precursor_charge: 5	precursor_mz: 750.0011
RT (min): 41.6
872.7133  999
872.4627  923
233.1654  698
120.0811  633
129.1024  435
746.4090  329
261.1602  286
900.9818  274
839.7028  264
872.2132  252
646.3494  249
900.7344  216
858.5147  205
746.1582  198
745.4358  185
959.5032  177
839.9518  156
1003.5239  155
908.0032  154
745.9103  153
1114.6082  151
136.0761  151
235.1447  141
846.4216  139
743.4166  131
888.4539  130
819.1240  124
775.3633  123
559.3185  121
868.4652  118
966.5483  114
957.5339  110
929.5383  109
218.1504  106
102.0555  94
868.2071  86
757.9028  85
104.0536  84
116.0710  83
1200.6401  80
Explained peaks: 218.1504 -> y2+ +AK, 846.4216 -> y8+, 959.5032 -> y9+ +L, 757.9028 -> y14++, 261.1602 -> b2+ +FL, 129.1024 -> y1-H2O+, 233.1654 -> a2+, 102.0555 -> imm. E, 104.0536 -> imm. M, 120.0811 -> imm. F
Candidate peptides:
1) FLMDESKDVNINIGEKVSVLNAEIKLADIEAEAK | 60%
Neutral mass: 3744.969 Da

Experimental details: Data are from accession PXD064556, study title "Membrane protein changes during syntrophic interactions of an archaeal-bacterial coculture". Species in the dataset: Nitratidesulfovibrio vulgaris str. Hildenborough and Methanococcus maripaludis S2. The study examines how membrane proteins change when the methanogenic archaeon Methanococcus maripaludis grows in syntrophic coculture with the bacterium Desulfovibrio vulgaris. Monocultures of each partner and cocultures were grown anaerobically in CCMA medium to stationary phase, in 5 biological replicates each, and analysed by label-free proteomics. Proteins were digested with trypsin. Fragmentation: HCD; instrument: Orbitrap Exploris 480.